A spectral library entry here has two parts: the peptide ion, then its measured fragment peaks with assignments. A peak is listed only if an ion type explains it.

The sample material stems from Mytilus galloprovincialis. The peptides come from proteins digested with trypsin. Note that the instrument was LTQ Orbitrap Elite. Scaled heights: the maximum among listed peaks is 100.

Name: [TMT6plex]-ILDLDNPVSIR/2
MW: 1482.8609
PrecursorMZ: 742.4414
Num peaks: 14
175.119 15 y1
230.170 100 whole tag
315.259 14 a1
343.254 12 b1
456.338 4 b2
571.363 30 b3
684.447 5 b4
685.399 42 y6
799.475 27 b5
885.523 8 a6
913.516 53 b6
1028.536 8 y9
1141.623 17 y10
1483.861 17 p
Conf.: almost certain